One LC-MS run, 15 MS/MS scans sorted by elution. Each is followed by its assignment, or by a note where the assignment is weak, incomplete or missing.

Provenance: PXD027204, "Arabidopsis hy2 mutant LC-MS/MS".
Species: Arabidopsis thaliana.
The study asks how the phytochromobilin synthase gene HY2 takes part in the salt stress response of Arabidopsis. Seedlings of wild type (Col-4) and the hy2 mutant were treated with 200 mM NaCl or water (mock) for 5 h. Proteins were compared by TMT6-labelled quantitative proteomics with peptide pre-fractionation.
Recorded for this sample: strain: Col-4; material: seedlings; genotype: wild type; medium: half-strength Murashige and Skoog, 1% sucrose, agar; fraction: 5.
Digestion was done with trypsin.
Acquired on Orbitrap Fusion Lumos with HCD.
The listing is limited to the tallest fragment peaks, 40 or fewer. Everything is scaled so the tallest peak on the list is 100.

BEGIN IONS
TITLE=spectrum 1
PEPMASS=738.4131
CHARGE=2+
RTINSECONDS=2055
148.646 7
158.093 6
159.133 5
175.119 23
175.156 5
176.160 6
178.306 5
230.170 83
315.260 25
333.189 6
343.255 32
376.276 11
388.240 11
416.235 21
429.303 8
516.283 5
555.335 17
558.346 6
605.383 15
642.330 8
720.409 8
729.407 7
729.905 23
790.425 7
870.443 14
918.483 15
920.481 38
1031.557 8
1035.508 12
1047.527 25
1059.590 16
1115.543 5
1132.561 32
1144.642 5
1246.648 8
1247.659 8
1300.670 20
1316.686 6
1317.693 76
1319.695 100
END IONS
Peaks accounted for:
- y1 +K[+229.1629], 376.276
- y3 +TQ, 605.383
- y4 +D, 720.409
- y7 +PEI, 1059.590
- b2 +[+229.1629]-GE, 416.235
- b4 +PE, 642.330
- b6 +ID, 870.443
- a2, 388.240
- intact tag, 230.170
ID: [+229.1629]-GEPEIDTQK[+229.1629] selected as M+1
ID confidence: high
Calculated monoisotopic mass: 1473.8081 Da; Matched intensity: 25%

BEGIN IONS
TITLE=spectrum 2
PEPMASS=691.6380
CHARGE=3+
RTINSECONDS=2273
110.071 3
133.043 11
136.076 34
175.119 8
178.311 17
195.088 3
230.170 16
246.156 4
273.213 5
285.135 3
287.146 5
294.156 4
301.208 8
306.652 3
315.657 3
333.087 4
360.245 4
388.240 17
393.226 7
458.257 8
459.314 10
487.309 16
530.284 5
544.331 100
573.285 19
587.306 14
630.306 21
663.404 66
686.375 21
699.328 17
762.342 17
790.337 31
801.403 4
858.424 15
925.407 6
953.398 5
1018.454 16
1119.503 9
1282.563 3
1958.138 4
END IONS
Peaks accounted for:
- y1 +R, 175.119
- y2 +A, 246.156
- y3 +F, 393.226
- y4 +H, 530.284
- y5 +G, 587.306
- y5^2, 294.156
- y6 +V, 686.375
- y7 +D, 801.403
- y8 +G, 858.424
- y9 +C[+57.0215], 1018.454
- y10 +T, 1119.503
- y11 +Y, 1282.563
- b3 +[+229.1629]-GGN, 458.257
- b4 +D, 573.285
- b5 +G, 630.306
- b6 +C[+57.0215], 790.337
- b7 +Y, 953.398
- a6, 762.342
- a7, 925.407
- internal GH, 195.088
- internal HF, 285.135
- internal DGC[+57.0215], 333.087
- immonium H, 110.071
- immonium C(cam), 133.043
- immonium Y, 136.076
- intact tag, 230.170
ID: [+229.1629]-GGNDGC[+57.0215]YTC[+57.0215]GDVGHFAR selected as M+1
ID confidence: high
Calculated monoisotopic mass: 2070.8839 Da; Matched intensity: 52%

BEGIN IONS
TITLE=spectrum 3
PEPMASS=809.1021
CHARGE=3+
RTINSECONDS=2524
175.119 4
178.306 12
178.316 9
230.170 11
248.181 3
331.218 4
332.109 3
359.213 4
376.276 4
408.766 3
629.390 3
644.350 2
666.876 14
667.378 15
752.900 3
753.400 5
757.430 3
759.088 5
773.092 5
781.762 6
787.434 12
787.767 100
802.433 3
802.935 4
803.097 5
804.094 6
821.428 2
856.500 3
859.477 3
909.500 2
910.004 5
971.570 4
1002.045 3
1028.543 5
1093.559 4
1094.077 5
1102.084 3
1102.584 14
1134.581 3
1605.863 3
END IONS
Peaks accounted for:
- y1 +R, 175.119
- y5^2, 408.766
- y10^2, 666.876
- y12^2 +GD, 752.900
- y13^2 +V, 802.433
- y15^2 +TI, 909.500
- b1 +[+229.1629]-E, 359.213
- b5, 821.428
- y3-NH3, 629.390
- b4-CH4SO, 644.350
- b5-CH4SO, 757.430
- b6-CH4SO, 856.500
- b8-CH4SO, 1028.543
- a1, 331.218
- p-CH4SO^3, 787.434
- p-NH3^3, 803.097
- intact tag, 230.170
- y10^2 13C, 667.378
- y12^2 13C, 753.400
- p-CH4SO^3 13C, 787.767
- y13^2 13C, 802.935
- y15^2 13C, 910.004
ID: [+229.1629]-EM[+15.9949]TTIVGDGTTQEAVNK[+229.1629]R selected as M+1
ID confidence: fairly high
Calculated monoisotopic mass: 2423.2732 Da; Matched intensity: 69%

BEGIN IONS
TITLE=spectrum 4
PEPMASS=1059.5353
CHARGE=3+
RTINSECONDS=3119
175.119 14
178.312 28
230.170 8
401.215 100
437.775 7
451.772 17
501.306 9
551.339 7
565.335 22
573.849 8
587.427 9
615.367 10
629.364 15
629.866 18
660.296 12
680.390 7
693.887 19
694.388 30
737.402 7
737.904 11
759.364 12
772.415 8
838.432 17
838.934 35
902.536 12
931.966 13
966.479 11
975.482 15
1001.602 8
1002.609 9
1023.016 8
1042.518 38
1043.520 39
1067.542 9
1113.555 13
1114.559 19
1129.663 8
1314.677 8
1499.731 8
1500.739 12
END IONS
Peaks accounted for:
- y1 +R, 175.119
- y3 +PE, 401.215
- y6 +SGD, 660.296
- y7 +V, 759.364
- y10 +PSV, 1042.518
- y11 +A, 1113.555
- y15, 1499.731
- b1 +[+229.1629]-K[+229.1629], 587.427
- b4 +EGE, 902.536
- b4^2, 451.772
- b5 +V, 1001.602
- b5^2, 501.306
- b6 +Q, 1129.663
- b6^2, 565.335
- b7^2 +Q, 629.364
- b8^2 +E, 693.887
- b9^2 +S, 737.402
- b11^2 +SN[+0.9840], 838.432
- b25^2, 1500.739
- b15-NH3^2, 1023.016
- intact tag, 230.170
- b7^2 13C, 629.866
- b8^2 13C, 694.388
- b9^2 13C, 737.904
- b11^2 13C, 838.934
- b5 13C, 1002.609
- y10 13C, 1043.520
- y11 13C, 1114.559
ID: [+229.1629]-K[+229.1629]EGEVQQESSN[+0.9840]GESLAPSVVSGDPER selected as M+2
ID confidence: fairly high
Calculated monoisotopic mass: 3173.5730 Da; Matched intensity: 80%

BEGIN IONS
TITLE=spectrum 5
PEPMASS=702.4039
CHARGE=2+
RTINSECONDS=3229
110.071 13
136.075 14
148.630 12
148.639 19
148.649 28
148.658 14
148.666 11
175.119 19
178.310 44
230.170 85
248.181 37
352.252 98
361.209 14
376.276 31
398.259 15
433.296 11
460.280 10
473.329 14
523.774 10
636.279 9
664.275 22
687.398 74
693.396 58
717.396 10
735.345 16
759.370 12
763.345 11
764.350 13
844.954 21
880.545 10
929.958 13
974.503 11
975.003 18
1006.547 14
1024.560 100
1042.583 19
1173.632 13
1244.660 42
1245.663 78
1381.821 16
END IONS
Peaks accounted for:
- y1 +R, 175.119
- b1 +[+229.1629]-M, 361.209
- b2 +V, 460.280
- b8, 1042.583
- y10-NH3, 1024.560
- intact tag, 230.170
ID: [+229.1629]-MVQQLVGGANR selected as M+2
ID confidence: very low

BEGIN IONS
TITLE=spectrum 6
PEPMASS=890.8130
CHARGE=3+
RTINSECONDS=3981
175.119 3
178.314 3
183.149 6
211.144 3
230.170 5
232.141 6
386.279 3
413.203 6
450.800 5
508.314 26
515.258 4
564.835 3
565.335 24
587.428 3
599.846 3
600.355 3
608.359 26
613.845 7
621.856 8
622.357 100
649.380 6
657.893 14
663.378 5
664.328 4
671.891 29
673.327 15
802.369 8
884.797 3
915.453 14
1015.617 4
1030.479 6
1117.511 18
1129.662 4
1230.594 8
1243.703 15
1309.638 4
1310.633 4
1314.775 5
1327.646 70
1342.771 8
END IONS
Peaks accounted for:
- y1 +R, 175.119
- y2 +G, 232.141
- y5 +GPE, 515.258
- y7 +GT, 673.327
- y8 +E, 802.369
- y9 +I, 915.453
- y10 +D, 1030.479
- y11 +S, 1117.511
- y12 +L, 1230.594
- y13 +P, 1327.646
- y13^2, 664.328
- b1 +[+229.1629]-K[+229.1629], 587.428
- b3^2 +LA, 386.279
- b4^2 +E, 450.800
- b5 +D, 1015.617
- b5^2, 508.314
- b6 +N, 1129.662
- b6^2, 565.335
- b7 +N, 1243.703
- b7^2, 622.357
- b8 +V, 1342.771
- b8^2, 671.891
- y13-H2O, 1309.638
- y13-NH3, 1310.633
- b7-NH3^2, 613.845
- b8-NH3^2, 663.378
- a8, 1314.775
- p-NH3^3, 884.797
- internal PL-CO, 183.149
- internal PL, 211.144
- internal PLSD, 413.203
- intact tag, 230.170
ID: [+229.1629]-K[+229.1629]LAEDNNVPLSDIEGTGPEGR selected as M+1
ID confidence: high
Calculated monoisotopic mass: 2668.4074 Da; Matched intensity: 86%

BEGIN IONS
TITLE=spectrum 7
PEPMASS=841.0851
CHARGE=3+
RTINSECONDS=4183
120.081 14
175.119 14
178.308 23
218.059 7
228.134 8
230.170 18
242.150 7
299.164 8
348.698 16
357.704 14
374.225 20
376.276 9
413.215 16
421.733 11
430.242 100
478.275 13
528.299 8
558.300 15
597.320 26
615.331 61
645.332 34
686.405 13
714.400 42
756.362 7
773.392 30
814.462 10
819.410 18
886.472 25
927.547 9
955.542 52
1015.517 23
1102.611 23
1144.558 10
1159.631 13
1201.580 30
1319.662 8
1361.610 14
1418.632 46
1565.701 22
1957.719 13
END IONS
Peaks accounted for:
- y1 +R, 175.119
- y4 +PSA, 430.242
- y5 +Q, 558.300
- y6 +S, 645.332
- y7 +Q, 773.392
- y8 +L, 886.472
- y9 +E, 1015.517
- y10 +E, 1144.558
- y11 +G, 1201.580
- y12 +C[+57.0215], 1361.610
- y13 +G, 1418.632
- y14 +F, 1565.701
- b2 +[+229.1629]-GS, 374.225
- b4 +PG, 528.299
- b5 +S, 615.331
- b6 +V, 714.400
- b8 +QI, 955.542
- b9 +F, 1102.611
- b10 +G, 1159.631
- b11 +C[+57.0215], 1319.662
- y4-NH3, 413.215
- y7-NH3, 756.362
- b5-H2O, 597.320
- a6, 686.405
- a8, 927.547
- internal GC[+57.0215], 218.059
- internal VQ, 228.134
- internal QI, 242.150
- immonium F, 120.081
- intact tag, 230.170
ID: [+229.1629]-GSPGSVQIFGC[+57.0215]GEELQSQPSAR selected as M+1
ID confidence: high
Calculated monoisotopic mass: 2519.2277 Da; Matched intensity: 84%

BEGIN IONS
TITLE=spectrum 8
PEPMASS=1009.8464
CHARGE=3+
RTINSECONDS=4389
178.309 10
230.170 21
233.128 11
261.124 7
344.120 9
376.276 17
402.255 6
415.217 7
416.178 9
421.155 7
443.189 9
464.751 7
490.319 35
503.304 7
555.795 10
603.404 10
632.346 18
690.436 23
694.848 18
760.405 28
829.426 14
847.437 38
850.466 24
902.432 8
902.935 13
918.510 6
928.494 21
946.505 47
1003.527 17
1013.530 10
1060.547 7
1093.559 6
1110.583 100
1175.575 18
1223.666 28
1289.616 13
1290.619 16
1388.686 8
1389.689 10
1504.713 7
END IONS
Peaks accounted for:
- y1 +K[+229.1629], 376.276
- y2 +N, 490.319
- y3 +I, 603.404
- y4 +S, 690.436
- y5 +C[+57.0215], 850.466
- y6 +Y, 1013.530
- y7 +P, 1110.583
- y7^2, 555.795
- y8 +L, 1223.666
- b2 +[+229.1629]-AT, 402.255
- b3 +T, 503.304
- b4 +E, 632.346
- b5 +Q, 760.405
- b6 +S, 847.437
- b7 +V, 946.505
- b8 +G, 1003.527
- b9 +G, 1060.547
- b10 +D, 1175.575
- b11 +N, 1289.616
- b12 +V, 1388.686
- y7-NH3, 1093.559
- b6-H2O, 829.426
- b7-H2O, 928.494
- a7, 918.510
- internal PY-CO, 233.128
- internal PY, 261.124
- internal GGDN, 344.120
- internal NVDS, 416.178
- internal PYC[+57.0215], 421.155
- intact tag, 230.170
- b11 13C, 1290.619
- b12 13C, 1389.689
ID: [+229.1629]-ATTEQSVGGDNVDSNVLPYC[+57.0215]SINK[+229.1629] selected as M+1
ID confidence: high
Calculated monoisotopic mass: 3025.5068 Da; Matched intensity: 89%

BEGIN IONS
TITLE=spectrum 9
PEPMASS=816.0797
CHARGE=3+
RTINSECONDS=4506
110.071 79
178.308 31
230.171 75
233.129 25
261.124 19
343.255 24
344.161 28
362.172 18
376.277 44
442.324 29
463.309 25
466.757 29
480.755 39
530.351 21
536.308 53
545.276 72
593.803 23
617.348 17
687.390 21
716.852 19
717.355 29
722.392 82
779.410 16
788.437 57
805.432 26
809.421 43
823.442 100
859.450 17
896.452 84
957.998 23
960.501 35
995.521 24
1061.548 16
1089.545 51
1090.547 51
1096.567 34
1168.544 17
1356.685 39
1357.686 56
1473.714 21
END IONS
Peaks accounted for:
- y1 +K[+229.1629], 376.277
- y2 +C[+57.0215], 536.308
- y4 +SW, 809.421
- y5 +S, 896.452
- y6 +V, 995.521
- y7 +T, 1096.567
- y9 +PY, 1356.685
- b1 +[+229.1629]-L, 343.255
- b4 +SYE, 722.392
- b5 +T, 823.442
- b6 +H, 960.501
- b6^2, 480.755
- b7 +E, 1089.545
- b7^2, 545.276
- b8^2 +P, 593.803
- b5-H2O, 805.432
- b10-H2O^2, 716.852
- a7, 1061.548
- internal PY-CO, 233.129
- internal PY, 261.124
- internal PYT-H2O, 344.161
- internal PYT, 362.172
- immonium H, 110.071
- intact tag, 230.171
- b10-H2O^2 13C, 717.355
- b7 13C, 1090.547
- y9 13C, 1357.686
ID: [+229.1629]-LSYETHEPYTVSSWC[+57.0215]K[+229.1629] selected as M+1
ID confidence: high
Calculated monoisotopic mass: 2444.2088 Da; Matched intensity: 79%

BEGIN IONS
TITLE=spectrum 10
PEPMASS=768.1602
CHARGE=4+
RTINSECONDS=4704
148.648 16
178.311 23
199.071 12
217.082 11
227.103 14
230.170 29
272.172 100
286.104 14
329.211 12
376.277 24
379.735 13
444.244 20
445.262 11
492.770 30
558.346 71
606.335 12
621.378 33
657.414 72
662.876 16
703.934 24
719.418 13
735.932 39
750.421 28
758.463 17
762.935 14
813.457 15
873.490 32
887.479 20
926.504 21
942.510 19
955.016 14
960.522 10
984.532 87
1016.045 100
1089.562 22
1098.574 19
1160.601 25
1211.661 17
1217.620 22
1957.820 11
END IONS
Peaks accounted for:
- y1 +K[+229.1629], 376.277
- y4 +GST, 621.378
- y5 +E, 750.421
- y6 +H, 887.479
- y6^2, 444.244
- y7 +P, 984.532
- y7^2, 492.770
- y8 +N, 1098.574
- y9 +L, 1211.661
- y9^2, 606.335
- y10^2 +L, 662.876
- y11^2 +L, 719.418
- y12^2 +S, 762.935
- y13^2 +T, 813.457
- y15^2 +PE, 926.504
- y16^2 +G, 955.016
- b3 +[+229.1629]-SAG, 445.262
- b4 +I, 558.346
- b5 +V, 657.414
- b6 +T, 758.463
- b7 +D, 873.490
- b8 +S, 960.522
- b9 +E, 1089.562
- b10 +A, 1160.601
- b11 +G, 1217.620
- b8-H2O, 942.510
- internal TD-H2O, 199.071
- internal TD, 217.082
- internal PE, 227.103
- intact tag, 230.170
ID: [+229.1629]-SAGIVTDSEAGPETSLLLNPHEGSTK[+229.1629] selected as M+1
ID confidence: high
Calculated monoisotopic mass: 3067.6079 Da; Matched intensity: 68%

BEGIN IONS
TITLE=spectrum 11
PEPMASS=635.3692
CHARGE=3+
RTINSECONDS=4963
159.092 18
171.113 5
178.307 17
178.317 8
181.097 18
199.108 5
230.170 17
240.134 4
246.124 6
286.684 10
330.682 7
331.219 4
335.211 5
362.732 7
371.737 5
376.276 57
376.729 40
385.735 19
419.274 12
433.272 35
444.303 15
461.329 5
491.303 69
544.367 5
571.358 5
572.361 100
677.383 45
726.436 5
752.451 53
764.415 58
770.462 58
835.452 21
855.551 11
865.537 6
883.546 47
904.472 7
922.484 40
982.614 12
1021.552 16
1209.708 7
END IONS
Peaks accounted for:
- y1 +K[+229.1629], 376.276
- y2 +D, 491.303
- y3 +W, 677.383
- y4 +S, 764.415
- y5 +A, 835.452
- y6 +S, 922.484
- y7 +V, 1021.552
- b1 +[+229.1629]-T, 331.219
- b2 +L, 444.303
- b3 +Q, 572.361
- b5 +PT, 770.462
- b6 +I, 883.546
- b7 +V, 982.614
- y3-NH3^2, 330.682
- y6-H2O, 904.472
- b5-H2O, 752.451
- b6-H2O, 865.537
- b10-H2O, 1209.708
- a3, 544.367
- a6, 855.551
- internal PT-CO, 171.113
- internal PT-H2O, 181.097
- internal PT, 199.108
- immonium W, 159.092
- intact tag, 230.170
ID: [+229.1629]-TLQPTIVSASWDK[+229.1629]
ID confidence: high
Calculated monoisotopic mass: 1903.0821 Da; Matched intensity: 79%; Peptide ends: one end was not made by the enzyme

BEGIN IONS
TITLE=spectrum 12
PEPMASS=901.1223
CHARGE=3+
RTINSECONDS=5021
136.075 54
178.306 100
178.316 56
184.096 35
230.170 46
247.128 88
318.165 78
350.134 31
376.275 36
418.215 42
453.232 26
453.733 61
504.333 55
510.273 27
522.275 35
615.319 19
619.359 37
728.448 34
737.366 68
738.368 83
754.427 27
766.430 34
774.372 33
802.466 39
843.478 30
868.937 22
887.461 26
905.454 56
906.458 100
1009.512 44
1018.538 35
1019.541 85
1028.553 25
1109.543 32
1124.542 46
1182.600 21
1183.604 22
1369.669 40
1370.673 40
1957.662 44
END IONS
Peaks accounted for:
- y1 +K[+229.1629], 376.275
- y3 +GA, 504.333
- y4 +D, 619.359
- y5 +F, 766.430
- y8 +GGE, 1009.512
- y9 +D, 1124.542
- b6, 728.448
- b7 +N[+0.9840], 843.478
- b9 +GQ, 1028.553
- intact tag, 230.170
ID: [+229.1629]-GLASGLN[+0.9840]GQNSSM[+15.9949]IDGGEFDGAK[+229.1629] selected as M+1
ID confidence: fairly high
Calculated monoisotopic mass: 2699.3114 Da; Matched intensity: 21%

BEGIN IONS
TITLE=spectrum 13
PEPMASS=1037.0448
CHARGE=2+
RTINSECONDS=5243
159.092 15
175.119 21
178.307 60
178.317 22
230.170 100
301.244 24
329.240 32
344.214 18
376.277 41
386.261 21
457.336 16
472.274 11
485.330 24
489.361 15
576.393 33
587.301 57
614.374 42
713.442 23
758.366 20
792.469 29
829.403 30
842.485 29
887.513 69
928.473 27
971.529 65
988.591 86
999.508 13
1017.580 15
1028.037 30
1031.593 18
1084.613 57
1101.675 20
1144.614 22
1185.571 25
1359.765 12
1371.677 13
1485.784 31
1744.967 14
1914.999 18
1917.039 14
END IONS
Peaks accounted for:
- y1 +R, 175.119
- y7, 887.513
- y10 +AAD, 1144.614
- y14, 1485.784
- b1 +[+229.1629]-N, 344.214
- b2 +Q, 472.274
- b3 +D, 587.301
- b5 +GN, 758.366
- b6 +A, 829.403
- b7 +V, 928.473
- b8 +A, 999.508
- b10 +AD, 1185.571
- b12 +SV, 1371.677
- p-NH3^2, 1028.037
- immonium W, 159.092
- intact tag, 230.170
ID: [+229.1629]-NQDGNAVAADSVWLLNR selected as M+1
ID confidence: high
Calculated monoisotopic mass: 2071.0650 Da; Matched intensity: 41%

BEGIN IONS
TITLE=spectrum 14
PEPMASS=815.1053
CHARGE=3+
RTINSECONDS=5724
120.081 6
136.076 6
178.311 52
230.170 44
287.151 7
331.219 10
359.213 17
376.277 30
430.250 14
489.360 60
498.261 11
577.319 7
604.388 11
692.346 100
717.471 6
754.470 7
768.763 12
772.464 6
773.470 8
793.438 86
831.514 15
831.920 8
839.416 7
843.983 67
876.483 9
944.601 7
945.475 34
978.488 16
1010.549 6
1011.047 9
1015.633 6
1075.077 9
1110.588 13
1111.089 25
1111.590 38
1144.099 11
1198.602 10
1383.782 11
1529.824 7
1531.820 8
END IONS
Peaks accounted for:
- y1 +K[+229.1629], 376.277
- y2 +L, 489.360
- y3 +D, 604.388
- y4 +L, 717.471
- y5 +N, 831.514
- y6 +I, 944.601
- y7 +A, 1015.633
- b1 +[+229.1629]-E, 359.213
- b2 +A, 430.250
- b3 +F, 577.319
- b4 +D, 692.346
- b5 +F, 839.416
- b6^2 +R, 498.261
- y11-CH4SO, 1383.782
- y12-H2O^2, 793.438
- b6-NH3, 978.488
- a1, 331.219
- immonium F, 120.081
- intact tag, 230.170
ID: [+229.1629]-EAFDFRPGMM[+15.9949]AINLDLK[+229.1629] selected as M+1
ID confidence: low
Other candidates: [+229.1629]-EAFDFRPGM[+15.9949]MAINLDLK[+229.1629] selected as M+1 (low); [+229.1629]-EAFDFRP[+15.9949]GMMAINLDLK[+229.1629] selected as M+1 (very low)

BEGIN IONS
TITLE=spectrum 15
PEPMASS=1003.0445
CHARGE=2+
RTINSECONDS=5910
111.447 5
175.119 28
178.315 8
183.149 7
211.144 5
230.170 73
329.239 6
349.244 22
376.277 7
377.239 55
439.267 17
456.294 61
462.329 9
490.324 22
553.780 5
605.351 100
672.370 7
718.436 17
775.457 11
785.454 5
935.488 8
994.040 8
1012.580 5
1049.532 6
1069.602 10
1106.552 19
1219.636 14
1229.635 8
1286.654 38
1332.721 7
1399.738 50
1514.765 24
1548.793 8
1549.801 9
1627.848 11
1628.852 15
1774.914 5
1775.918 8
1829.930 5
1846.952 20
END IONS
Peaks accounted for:
- y1 +R, 175.119
- y4 +PLA, 456.294
- y6 +SE, 672.370
- y7 +L, 785.454
- y10 +GGL, 1012.580
- y11 +G, 1069.602
- y12 +C[+57.0215], 1229.635
- y13 +G, 1286.654
- y14 +I, 1399.738
- y15 +D, 1514.765
- y16 +I, 1627.848
- b1 +[+229.1629]-F, 377.239
- b2 +I, 490.324
- b3 +D, 605.351
- b4 +I, 718.436
- b5 +G, 775.457
- b6 +C[+57.0215], 935.488
- b8 +GG, 1049.532
- b9 +G, 1106.552
- b10 +L, 1219.636
- b11 +L, 1332.721
- b13 +SE, 1548.793
- y4-NH3, 439.267
- a1, 349.244
- a2, 462.329
- p-NH3^2, 994.040
- internal PL-CO, 183.149
- internal PL, 211.144
- intact tag, 230.170
- b13 13C, 1549.801
- y16 13C, 1628.852
ID: [+229.1629]-FIDIGC[+57.0215]GGGLLSEPLAR selected as M+1
ID confidence: high
Calculated monoisotopic mass: 2003.0713 Da; Matched intensity: 91%